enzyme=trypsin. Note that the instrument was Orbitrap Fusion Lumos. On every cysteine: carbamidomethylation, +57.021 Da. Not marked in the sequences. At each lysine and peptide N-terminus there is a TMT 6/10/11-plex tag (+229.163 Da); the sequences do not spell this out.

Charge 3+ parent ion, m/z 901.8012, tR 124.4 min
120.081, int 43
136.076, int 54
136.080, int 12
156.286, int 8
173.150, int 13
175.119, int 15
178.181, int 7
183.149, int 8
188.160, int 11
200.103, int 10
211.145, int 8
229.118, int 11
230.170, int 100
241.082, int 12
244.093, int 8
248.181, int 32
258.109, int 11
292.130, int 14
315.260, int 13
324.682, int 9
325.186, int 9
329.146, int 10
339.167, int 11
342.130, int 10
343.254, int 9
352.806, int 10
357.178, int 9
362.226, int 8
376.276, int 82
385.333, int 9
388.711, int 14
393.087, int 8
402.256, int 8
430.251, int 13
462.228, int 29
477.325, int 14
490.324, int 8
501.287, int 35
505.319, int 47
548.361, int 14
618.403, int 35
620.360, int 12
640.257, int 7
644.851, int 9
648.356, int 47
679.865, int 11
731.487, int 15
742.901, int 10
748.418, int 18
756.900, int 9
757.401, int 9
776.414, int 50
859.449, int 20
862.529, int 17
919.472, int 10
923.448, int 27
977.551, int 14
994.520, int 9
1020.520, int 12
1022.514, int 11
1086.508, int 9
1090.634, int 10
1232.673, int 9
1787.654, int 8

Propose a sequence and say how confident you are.
#1 AEAFQM(ox)YQEAAQLDMLLEK: secure, 99%

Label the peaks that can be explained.
376.276 y1 +K, 505.319 y2 +E, 618.403 y3 +L, 731.487 y4 +L, 862.529 y5 +M, 977.551 y6 +D, 1090.634 y7 +L, 430.251 b2 +AE, 501.287 b3 +A, 648.356 b4 +F, 776.414 b5 +Q, 923.448 b6 +M(ox), 1086.508 b7 +Y, 859.449 b6-CH4SO, 1022.514 b7-CH4SO, 402.256 a2, 620.360 a4, 748.418 a5, 200.103 internal AQ, 229.118 internal LD, 258.109 internal QE, 292.130 internal YQ, 329.146 internal QEA, 357.178 internal QLD, 120.081 imm(F), 136.076 imm(Y), 230.170 tag ion

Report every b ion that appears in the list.
b2, b3, b4, b5, b6 and b7.

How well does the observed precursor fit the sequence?
Calc. m/z 901.7973, error +4.3 ppm.